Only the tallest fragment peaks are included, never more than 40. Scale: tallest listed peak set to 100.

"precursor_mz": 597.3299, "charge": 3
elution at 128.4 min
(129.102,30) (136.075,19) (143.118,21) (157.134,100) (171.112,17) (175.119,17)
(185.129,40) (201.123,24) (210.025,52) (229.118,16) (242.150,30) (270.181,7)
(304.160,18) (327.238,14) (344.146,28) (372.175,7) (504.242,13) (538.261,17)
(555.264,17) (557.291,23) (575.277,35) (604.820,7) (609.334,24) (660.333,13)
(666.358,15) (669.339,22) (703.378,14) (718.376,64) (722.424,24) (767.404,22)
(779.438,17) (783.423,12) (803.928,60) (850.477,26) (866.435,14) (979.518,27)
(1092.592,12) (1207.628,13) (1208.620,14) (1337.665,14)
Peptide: ALGIVEDIEALKNNYK 99%
PTMs: none; Molecular formula: C80H132N20O26; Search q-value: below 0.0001; Source protein: CHK kinase-like domain-containing protein (CELE_H06H21.8, Q7YXH1); Position in protein: 373-388; Organism: Caenorhabditis elegans; Neutral mass: 1788.968 Da; Stretches of unproven order: A1-L2, V5-E6, N13-K16
Annotated peaks:
(129.102,30)(y(1)-H2O) (136.075,19)(immonium Y) (143.118,21)(int LG-CO) (157.134,100)(a(2)) (171.112,17)(int LG) (175.119,17)(unassigned)
(185.129,40)(b(2)) (201.123,24)(int VE-CO) (210.025,52)(unassigned) (229.118,16)(int VE) (242.150,30)(b(3)) (270.181,7)(int GIV)
(304.160,18)(unassigned) (327.238,14)(unassigned) (344.146,28)(int VED) (372.175,7)(unassigned) (504.242,13)(unassigned) (538.261,17)(y(4))
(555.264,17)(unassigned) (557.291,23)(unassigned) (575.277,35)(unassigned) (604.820,7)(unassigned) (609.334,24)(unassigned) (660.333,13)(y(11)-NH3^2+)
(666.358,15)(y(5)) (669.339,22)(unassigned) (703.378,14)(unassigned) (718.376,64)(y(12)^2+) (722.424,24)(unassigned) (767.404,22)(unassigned)
(779.438,17)(y(6)) (783.423,12)(unassigned) (803.928,60)(unassigned) (850.477,26)(y(7)) (866.435,14)(unassigned) (979.518,27)(y(8))
(1092.592,12)(y(9)) (1207.628,13)(y(10)) (1208.620,14)(unassigned) (1337.665,14)(unassigned)

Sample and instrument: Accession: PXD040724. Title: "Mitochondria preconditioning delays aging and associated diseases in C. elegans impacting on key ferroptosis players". The analysed material came from Caenorhabditis elegans. The proteins had been digested by trypsin. Spectra were acquired on Q Exactive.